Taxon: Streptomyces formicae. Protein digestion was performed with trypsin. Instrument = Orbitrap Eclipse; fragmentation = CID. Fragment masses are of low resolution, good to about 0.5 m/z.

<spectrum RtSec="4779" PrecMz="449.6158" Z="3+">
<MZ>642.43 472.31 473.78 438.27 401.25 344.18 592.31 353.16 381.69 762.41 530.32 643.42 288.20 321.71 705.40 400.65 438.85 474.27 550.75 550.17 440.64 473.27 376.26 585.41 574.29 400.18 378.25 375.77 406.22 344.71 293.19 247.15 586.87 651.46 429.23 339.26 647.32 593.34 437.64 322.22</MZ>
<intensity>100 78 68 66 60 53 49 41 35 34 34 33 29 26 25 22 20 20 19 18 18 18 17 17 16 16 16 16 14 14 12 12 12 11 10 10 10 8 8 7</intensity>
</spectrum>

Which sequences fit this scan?
* [TMTpro]-GETIGIALIR: 0.99

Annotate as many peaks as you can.
288.20 y2+ | 293.19 y5++ | 321.71 y6++ | 378.25 y7++ | 381.69 b5++ | 401.25 y3+ | 429.23 y8++ or b6-H2O++ | 438.27 b6++ | 472.31 y4+ | 473.78 b7++ | 530.32 b8++ | 574.29 b3-H2O+ | 585.41 y5+ | 586.87 b9++ | 592.31 b3+ | 593.34 b3+ iso1 | 642.43 y6+ | 643.42 y6+ iso1 | 705.40 b4+ | 762.41 b5+

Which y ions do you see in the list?
y2, y3, y4, y5, y6 and y7.

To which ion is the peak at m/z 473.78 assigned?
That's b7++ at m/z 473.78, in other words the first 7 residues (GETIGIA), charge 2+.

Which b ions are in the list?
b3, b4, b5, b6, b7, b8 and b9.

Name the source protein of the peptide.
Peptidase S33 tripeptidyl aminopeptidase-like C-terminal domain-containing protein (KY5_5291c, A0A291QF19), residues 101 to 110.